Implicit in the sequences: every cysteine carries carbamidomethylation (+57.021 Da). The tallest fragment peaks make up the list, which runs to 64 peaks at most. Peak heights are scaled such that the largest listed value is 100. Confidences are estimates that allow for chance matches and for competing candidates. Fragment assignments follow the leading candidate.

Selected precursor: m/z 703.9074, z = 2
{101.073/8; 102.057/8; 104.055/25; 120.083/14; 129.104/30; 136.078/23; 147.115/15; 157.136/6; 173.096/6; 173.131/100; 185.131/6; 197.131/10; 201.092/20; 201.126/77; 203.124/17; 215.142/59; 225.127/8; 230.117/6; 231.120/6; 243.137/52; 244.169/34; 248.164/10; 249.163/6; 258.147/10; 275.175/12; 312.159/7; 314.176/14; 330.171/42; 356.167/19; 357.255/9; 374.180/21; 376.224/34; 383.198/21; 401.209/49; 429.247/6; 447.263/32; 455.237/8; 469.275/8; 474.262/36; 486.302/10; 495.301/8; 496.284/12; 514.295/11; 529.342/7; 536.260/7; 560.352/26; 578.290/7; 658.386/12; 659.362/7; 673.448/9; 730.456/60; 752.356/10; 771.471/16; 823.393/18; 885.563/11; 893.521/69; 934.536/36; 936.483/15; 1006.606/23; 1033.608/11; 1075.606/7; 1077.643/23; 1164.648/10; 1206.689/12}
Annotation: y1 = 147.115; y2 = 275.175; y3 = 376.224; y4 = 447.263; y5 = 560.352; y7 = 730.456; y8 = 893.521; y9 = 1006.606; y10 = 1077.643; y11 = 1206.689; b2 = 201.126; b3 = 330.171; b4 = 401.209; b5 = 514.295; y1-H2O = 129.104; y2-NH3 = 258.147; y4-H2O = 429.247; b3-H2O = 312.159; b4-H2O = 383.198; b5-H2O = 496.284; a2 = 173.131; a5 = 486.302; internal AL-CO = 157.136; internal AT = 173.096; internal AL = 185.131; internal EA = 201.092; internal LE-CO = 215.142; internal LE-H2O = 225.127; internal TQ = 230.117; internal LE = 243.137; internal LEA = 314.176; immonium Q = 101.073; immonium E = 102.057; immonium Y = 136.078
Peptide candidates:
1. SLEALYGILATQK | 99%
Modifications: none
Chemical formula: C64H107N15O20
Precursor mass error: +13.2 ppm
Bond coverage: 10 of 12
Apparently also in the isolation window: KIPAYGFIGQVLAYDPETK, 3+, precursor 704.06. Ions: y2 = 248.164; y4 = 474.262; y6 = 752.356; y7 = 823.393; y8 = 936.483; b10 = 1075.606

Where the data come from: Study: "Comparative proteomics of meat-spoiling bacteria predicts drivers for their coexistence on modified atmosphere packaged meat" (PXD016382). The digesting enzyme was trypsin. The instrument in this experiment was Q Exactive HF-X; ions were fragmented by HCD.